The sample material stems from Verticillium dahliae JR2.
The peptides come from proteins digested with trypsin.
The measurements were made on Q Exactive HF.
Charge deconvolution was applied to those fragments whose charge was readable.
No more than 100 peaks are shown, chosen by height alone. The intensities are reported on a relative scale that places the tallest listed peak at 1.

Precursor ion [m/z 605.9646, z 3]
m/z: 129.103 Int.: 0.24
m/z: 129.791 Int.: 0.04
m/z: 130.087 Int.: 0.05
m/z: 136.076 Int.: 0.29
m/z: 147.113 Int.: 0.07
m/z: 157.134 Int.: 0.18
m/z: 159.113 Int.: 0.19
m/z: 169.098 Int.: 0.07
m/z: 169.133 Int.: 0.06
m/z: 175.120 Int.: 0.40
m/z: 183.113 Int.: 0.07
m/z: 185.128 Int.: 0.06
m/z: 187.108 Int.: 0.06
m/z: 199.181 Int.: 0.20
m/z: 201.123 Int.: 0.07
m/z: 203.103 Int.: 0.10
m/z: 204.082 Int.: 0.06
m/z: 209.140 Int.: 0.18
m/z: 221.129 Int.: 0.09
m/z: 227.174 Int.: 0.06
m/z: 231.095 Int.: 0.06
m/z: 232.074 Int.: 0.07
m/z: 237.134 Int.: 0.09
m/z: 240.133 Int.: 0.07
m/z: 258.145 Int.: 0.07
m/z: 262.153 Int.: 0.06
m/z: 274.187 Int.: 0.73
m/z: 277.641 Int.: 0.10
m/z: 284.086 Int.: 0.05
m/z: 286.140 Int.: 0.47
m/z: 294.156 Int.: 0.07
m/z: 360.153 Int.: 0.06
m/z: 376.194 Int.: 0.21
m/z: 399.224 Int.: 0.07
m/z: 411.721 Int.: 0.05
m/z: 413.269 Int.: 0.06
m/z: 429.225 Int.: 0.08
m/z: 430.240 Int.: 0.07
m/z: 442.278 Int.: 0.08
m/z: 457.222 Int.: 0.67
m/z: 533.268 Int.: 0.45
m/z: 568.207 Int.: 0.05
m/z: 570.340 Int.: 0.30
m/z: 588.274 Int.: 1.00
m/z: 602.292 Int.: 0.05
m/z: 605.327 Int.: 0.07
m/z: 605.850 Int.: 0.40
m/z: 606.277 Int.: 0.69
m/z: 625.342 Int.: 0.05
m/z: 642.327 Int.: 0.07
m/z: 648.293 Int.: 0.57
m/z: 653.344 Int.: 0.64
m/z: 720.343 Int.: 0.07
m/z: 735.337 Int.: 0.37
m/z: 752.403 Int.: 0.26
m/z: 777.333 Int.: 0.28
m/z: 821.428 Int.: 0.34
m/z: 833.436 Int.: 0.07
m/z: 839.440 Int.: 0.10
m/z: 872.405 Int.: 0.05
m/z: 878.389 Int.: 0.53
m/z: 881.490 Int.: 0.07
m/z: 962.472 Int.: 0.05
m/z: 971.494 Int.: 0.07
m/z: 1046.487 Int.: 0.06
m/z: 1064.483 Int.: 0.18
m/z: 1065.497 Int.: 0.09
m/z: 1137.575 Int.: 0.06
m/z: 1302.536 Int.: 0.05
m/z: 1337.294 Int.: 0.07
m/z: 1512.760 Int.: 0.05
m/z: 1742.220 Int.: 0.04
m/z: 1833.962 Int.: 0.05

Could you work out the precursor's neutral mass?
Using (m/z − 1.00728) × 3, the mass is 1814.872 Da.

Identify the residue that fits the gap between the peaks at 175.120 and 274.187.
The difference is 99.067, which corresponds to valine (V), residue mass 99.068.

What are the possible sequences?
#1 HVGYPVVSVTEN(deam)GSDVR (0.99)

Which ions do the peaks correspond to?
274.19,y2
457.22,b4
653.34,b6
648.29,y6
878.39,y8
533.27,y5
175.12,y1
821.43,b8-H2O
136.08,Imm-Y
777.33,y7
752.40,b7
159.11,internal VS-CO
1064.48,y10
209.14,a2
277.64,b5²⁺
203.10,internal TE-CO
839.44,b8
237.13,b2
429.23,a4
201.12,internal VT
294.16,b3
183.11,internal VT-H2O
169.10,internal VS-H2O
642.33,b12²⁺
187.11,internal VS
231.10,internal TE
1046.49,y10-H2O
625.34,a6

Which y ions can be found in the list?
y1, y2, y5, y6, y7, y8 and y10.

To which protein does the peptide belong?
Aminopeptidase (BJF96_g7534, A0AA45AK47), residues 542 to 558 (other genes whose proteins hold it: 1).

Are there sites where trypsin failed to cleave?
No.

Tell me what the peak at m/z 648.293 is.
The peak at m/z 648.293 is assigned to y6, which represents the last 6 residues (NGSDVR), charge 1+.